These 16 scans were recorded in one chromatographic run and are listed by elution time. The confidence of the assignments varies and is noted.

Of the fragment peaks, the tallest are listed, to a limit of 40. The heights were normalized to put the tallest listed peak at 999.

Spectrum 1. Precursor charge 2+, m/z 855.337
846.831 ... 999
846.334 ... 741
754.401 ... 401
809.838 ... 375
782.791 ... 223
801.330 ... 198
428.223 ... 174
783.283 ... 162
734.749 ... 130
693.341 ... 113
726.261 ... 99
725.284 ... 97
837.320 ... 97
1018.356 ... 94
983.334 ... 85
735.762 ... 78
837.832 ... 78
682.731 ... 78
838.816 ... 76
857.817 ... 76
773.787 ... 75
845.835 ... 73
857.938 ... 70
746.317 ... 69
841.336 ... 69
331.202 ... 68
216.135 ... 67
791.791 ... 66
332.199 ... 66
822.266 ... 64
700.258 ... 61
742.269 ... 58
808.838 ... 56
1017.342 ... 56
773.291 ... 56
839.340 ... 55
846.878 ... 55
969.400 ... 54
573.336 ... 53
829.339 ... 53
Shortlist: none found
Neutral mass: 1708.659 Da

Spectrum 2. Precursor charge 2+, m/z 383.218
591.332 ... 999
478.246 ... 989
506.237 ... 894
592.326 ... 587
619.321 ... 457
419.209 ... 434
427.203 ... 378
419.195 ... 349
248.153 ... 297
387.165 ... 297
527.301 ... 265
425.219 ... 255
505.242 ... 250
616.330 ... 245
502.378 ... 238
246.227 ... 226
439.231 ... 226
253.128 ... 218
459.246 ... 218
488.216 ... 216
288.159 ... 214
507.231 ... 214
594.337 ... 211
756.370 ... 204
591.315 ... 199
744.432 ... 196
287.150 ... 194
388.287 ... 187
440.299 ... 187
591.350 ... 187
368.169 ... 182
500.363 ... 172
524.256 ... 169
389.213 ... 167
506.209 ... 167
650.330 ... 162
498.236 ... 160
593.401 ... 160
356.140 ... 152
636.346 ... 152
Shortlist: not identified
Neutral mass: 764.421 Da

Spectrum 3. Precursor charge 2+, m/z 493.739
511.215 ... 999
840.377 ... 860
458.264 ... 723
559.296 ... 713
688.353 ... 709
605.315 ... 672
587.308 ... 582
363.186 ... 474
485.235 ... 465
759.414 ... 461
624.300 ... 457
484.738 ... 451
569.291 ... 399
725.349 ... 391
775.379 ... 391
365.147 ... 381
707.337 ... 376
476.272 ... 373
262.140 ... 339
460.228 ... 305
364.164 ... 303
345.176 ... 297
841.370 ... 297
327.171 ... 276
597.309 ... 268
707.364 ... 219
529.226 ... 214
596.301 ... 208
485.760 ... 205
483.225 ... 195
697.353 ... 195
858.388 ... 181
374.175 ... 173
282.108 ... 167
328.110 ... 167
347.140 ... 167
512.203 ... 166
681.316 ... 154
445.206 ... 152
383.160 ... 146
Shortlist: not identified
Neutral mass: 985.463 Da

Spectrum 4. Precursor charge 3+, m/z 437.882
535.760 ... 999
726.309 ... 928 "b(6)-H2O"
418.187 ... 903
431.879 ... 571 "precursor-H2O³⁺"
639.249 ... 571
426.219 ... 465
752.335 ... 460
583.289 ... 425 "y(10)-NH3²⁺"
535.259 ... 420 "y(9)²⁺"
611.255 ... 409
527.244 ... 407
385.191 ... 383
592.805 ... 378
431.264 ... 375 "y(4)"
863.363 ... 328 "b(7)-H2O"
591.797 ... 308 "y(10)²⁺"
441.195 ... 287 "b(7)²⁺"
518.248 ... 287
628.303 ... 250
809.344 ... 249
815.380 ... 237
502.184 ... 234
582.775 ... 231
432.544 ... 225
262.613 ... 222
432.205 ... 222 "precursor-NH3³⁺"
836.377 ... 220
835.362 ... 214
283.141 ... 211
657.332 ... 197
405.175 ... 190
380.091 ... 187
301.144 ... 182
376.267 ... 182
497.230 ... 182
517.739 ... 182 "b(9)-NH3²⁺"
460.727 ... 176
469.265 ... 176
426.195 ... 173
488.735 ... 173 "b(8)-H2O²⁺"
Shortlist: {"ELDDRDHLGNK": "about even"}
Neutral mass: 1310.624 Da

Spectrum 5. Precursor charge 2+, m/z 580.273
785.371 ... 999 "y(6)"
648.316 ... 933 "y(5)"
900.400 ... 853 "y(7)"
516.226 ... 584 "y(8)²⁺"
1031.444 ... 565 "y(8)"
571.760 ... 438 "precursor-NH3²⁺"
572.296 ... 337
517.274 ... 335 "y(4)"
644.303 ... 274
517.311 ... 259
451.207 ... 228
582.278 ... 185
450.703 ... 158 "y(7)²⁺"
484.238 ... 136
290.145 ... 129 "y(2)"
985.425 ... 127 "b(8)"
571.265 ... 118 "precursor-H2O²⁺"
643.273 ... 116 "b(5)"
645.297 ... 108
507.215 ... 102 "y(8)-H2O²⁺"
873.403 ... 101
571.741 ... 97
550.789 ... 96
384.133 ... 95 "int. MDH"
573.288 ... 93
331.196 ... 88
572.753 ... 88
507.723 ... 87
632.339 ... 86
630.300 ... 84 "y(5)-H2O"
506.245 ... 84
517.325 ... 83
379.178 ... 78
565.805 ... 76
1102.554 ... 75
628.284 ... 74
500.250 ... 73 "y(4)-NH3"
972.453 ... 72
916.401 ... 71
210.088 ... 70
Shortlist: {"KMDHMNLDR": "almost certain"}
Modified residues: none
Calculated mass: 1158.5274 Da
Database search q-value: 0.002
Neutral mass: 1158.531 Da

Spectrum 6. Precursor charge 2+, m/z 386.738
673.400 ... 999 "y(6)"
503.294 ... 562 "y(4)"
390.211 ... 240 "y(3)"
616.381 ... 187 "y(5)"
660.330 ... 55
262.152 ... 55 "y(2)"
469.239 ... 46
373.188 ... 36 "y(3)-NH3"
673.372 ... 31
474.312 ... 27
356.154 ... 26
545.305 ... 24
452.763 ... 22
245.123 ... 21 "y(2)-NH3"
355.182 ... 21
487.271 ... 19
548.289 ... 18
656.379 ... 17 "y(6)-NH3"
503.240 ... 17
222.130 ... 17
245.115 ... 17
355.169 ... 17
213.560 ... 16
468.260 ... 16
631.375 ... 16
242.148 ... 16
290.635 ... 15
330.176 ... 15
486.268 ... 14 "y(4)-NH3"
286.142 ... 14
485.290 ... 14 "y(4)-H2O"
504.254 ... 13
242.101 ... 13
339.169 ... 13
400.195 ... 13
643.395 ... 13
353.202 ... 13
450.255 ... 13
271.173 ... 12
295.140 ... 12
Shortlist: {"VGIIQSR": "highly likely"}
Modified residues: none
Calculated mass: 771.4603 Da
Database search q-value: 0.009
Neutral mass: 771.461 Da

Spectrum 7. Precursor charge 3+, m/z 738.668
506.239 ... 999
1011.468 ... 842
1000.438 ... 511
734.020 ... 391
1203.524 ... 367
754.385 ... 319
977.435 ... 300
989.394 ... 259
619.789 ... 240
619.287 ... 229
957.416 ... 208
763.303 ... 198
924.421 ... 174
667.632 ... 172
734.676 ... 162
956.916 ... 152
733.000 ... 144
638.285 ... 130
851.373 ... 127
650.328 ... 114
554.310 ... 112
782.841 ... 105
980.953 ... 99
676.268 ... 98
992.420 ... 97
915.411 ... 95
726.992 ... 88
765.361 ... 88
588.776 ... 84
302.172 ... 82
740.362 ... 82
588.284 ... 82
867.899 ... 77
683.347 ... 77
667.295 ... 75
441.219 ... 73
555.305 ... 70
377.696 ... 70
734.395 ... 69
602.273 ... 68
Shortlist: unassigned
Neutral mass: 2212.982 Da

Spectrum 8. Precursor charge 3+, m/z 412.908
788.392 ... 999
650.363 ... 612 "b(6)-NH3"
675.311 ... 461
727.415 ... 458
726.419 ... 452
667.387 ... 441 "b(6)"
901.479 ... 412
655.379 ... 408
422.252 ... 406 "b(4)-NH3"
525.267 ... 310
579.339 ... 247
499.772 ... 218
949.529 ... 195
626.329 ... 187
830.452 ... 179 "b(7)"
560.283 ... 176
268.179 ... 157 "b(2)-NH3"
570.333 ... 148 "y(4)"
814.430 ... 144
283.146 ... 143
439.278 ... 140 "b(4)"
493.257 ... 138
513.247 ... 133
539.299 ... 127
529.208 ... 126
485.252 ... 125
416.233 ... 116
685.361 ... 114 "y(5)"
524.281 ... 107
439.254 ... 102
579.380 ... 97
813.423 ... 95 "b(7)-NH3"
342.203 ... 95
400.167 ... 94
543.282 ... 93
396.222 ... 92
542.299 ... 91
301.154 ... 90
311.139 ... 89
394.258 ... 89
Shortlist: {"KRPGLDYFIK": "more likely than not"}
Neutral mass: 1235.702 Da

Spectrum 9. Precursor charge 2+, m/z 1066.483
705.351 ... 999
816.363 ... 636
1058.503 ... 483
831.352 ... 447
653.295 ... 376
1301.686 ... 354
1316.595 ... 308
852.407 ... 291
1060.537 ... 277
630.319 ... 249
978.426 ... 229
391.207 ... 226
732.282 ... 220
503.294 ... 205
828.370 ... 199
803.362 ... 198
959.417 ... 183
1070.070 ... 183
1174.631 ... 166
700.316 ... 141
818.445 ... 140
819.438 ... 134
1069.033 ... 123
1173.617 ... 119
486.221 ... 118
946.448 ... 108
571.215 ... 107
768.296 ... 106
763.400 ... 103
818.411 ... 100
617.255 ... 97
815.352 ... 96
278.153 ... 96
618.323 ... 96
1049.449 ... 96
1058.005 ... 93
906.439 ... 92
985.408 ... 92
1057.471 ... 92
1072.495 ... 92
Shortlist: no confident match
Neutral mass: 2130.951 Da
A peptide near this m/z would explain some peaks: LQDEMDVQLNQISDLNTR (2+), giving 486.221 b(4); 503.294 y(4); 617.255 b(5); 618.323 y(5); 705.351 y(6); 732.282 b(6); 831.352 b(7); 959.417 b(8); 1060.537 y(9); 1072.495 b(9); 1173.617 y(10); 1301.686 y(11)

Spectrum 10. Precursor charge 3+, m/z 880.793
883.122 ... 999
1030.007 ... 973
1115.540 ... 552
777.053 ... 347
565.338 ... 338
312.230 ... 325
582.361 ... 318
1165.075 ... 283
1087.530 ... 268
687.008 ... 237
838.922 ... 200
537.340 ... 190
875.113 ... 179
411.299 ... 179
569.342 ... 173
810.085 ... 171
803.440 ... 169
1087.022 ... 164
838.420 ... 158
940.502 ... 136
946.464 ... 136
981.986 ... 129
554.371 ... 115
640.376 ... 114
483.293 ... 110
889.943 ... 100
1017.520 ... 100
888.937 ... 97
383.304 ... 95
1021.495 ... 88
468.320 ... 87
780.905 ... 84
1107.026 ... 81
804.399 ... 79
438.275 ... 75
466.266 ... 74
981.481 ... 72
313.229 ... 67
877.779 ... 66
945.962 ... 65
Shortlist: unassigned
Neutral mass: 2639.357 Da

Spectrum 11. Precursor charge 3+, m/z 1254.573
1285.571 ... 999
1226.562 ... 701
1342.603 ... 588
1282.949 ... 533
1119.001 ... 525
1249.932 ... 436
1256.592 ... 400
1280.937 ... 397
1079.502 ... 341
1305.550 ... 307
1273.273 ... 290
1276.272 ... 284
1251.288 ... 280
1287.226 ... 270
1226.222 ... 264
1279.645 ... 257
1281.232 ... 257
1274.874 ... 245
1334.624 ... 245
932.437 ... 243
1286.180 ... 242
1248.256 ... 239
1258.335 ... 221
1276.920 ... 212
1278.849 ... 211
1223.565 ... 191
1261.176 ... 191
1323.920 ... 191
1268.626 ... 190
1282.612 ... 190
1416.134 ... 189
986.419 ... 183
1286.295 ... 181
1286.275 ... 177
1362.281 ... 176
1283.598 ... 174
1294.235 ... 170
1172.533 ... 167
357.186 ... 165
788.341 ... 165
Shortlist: unidentified
Neutral mass: 3760.697 Da

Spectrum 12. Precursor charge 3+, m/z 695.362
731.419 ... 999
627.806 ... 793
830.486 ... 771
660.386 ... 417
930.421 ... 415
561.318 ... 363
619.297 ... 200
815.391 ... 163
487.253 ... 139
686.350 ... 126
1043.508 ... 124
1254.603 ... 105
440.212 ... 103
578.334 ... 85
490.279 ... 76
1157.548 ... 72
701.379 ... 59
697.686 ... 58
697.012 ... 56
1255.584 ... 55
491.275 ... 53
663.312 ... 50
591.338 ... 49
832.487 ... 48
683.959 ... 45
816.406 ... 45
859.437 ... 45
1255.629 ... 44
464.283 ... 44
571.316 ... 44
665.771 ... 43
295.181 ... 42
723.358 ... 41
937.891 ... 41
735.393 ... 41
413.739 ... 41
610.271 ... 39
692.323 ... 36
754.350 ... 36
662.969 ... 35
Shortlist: unknown
Neutral mass: 2083.064 Da

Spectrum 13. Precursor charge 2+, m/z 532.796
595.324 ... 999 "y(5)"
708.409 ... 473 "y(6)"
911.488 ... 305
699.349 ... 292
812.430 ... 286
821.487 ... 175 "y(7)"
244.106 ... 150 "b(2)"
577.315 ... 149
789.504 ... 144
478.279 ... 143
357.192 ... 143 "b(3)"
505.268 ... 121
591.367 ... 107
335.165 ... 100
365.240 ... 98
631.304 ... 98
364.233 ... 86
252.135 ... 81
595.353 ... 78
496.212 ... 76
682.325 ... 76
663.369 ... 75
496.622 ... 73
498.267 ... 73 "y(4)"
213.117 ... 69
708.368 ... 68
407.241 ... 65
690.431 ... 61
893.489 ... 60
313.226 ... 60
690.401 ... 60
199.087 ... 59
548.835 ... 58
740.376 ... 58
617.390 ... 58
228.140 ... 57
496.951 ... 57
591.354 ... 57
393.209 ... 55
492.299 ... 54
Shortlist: {"GWLIPFFGK": "less likely", "GWIIPFFGK": "less likely"}
Leucine and isoleucine cannot be told apart here.
Neutral mass: 1063.577 Da

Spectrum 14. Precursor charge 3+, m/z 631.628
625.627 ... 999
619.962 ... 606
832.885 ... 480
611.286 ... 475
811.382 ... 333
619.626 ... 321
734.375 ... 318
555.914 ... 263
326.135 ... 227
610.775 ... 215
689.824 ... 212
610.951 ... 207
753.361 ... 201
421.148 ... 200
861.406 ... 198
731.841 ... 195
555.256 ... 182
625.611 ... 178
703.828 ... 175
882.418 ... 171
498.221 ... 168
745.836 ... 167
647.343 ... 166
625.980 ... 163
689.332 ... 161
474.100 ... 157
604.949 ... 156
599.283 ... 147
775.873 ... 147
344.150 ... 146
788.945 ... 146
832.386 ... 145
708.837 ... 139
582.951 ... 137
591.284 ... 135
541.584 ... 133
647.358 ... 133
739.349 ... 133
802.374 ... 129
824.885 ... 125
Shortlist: no confident match
Neutral mass: 1891.862 Da

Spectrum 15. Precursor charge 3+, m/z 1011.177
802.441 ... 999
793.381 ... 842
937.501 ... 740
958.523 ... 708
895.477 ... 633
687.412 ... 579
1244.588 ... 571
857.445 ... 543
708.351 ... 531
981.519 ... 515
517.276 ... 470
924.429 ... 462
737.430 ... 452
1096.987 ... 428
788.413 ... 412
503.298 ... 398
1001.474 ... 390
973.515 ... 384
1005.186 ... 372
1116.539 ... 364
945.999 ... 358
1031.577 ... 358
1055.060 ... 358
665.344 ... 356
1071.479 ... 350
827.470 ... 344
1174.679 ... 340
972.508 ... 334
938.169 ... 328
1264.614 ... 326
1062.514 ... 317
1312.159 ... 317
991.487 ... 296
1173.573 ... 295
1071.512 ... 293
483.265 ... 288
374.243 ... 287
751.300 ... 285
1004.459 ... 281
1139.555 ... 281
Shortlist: no confident match
Neutral mass: 3030.509 Da

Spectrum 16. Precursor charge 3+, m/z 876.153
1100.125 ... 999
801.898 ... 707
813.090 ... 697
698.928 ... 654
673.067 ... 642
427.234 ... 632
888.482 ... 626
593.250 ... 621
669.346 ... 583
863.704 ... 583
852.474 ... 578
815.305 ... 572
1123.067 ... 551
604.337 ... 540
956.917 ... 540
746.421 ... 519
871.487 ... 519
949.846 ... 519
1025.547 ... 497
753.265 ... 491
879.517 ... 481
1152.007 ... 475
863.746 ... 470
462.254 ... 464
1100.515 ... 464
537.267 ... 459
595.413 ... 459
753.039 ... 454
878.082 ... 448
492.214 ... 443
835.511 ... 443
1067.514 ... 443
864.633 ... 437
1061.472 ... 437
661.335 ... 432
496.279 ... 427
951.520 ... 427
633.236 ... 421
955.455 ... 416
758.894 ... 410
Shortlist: not identified
Neutral mass: 2625.437 Da

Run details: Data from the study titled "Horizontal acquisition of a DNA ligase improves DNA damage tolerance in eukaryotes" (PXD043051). The sample under study is from Adineta vaga. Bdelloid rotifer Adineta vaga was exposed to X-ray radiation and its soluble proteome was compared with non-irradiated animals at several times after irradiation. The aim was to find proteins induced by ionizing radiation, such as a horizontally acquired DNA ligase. Sample details: material: whole animal soluble protein extract. Enzymatic digestion was performed using trypsin. For these measurements the instrument was timsTOF Pro.